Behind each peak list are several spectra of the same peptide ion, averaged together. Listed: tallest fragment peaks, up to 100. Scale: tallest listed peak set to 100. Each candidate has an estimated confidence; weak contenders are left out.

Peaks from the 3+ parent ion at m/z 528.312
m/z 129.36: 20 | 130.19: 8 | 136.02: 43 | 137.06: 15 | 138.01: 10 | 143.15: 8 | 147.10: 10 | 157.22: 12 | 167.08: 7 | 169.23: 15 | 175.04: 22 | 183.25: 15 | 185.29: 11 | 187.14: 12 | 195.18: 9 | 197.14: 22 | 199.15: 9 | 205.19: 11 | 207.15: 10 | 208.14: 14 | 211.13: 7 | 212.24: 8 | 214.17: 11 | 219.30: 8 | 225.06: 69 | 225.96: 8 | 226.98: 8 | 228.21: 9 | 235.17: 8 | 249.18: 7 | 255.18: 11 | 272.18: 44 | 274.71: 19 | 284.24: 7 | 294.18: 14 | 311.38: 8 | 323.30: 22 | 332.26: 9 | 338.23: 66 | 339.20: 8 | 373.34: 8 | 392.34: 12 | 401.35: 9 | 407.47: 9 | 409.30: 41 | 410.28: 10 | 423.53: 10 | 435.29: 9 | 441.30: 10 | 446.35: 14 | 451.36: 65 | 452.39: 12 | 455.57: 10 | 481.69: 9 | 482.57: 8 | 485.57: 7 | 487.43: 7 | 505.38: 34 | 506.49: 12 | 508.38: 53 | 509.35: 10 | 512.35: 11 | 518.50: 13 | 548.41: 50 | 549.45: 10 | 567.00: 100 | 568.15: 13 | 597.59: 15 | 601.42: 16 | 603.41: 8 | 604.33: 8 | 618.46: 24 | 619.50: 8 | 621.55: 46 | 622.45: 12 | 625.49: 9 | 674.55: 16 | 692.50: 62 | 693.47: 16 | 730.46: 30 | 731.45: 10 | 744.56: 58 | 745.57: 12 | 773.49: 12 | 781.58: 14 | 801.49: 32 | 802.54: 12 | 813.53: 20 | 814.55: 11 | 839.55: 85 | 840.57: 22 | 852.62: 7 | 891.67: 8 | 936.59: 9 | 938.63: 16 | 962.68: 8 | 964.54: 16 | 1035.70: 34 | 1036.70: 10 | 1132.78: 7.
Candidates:
- SHIIPPVFALVHPR 0.99
Mods: none | Monoisotopic mass: 1581.9144 Da | Intensity explained: 57%
Ions assigned:
| m/z | ion |
|---|---|
| 157.22 | y1-18 |
| 197.14 | a2 |
| 205.19 | y3(2+) |
| 207.15 | b2-18 |
| 225.06 | b2 |
| 272.18 | y2 |
| 274.71 | b5(2+) |
| 311.38 | y5(2+) |
| 323.30 | b6(2+) |
| 338.23 | b3 |
| 409.30 | y3 |
| 410.28 | y3 iso1 |
| 446.35 | b8(2+) |
| 451.36 | b4 |
| 452.39 | b4 iso1 |
| 508.38 | y4 |
| 509.35 | y4 iso1 |
| 518.50 | y9(2+) |
| 548.41 | b5 |
| 549.45 | b5 iso1 |
| 567.00 | y10(2+) |
| 603.41 | y5-18 |
| 621.55 | y5 |
| 622.45 | y5 iso1 |
| 692.50 | y6 |
| 693.47 | y6 iso1 |
| 744.56 | b7 |
| 745.57 | b7 iso1 |
| 839.55 | y7 |
| 840.57 | y7 iso1 |
| 891.67 | b8 |
| 938.63 | y8 |
| 962.68 | b9 |
| 1035.70 | y9 |
| 1036.70 | y9 iso1 |
| 1132.78 | y10 |

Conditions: Sample: Zea mays. Which fragmentation method? HCD. Fragment m/z values are accurate only to about 0.5.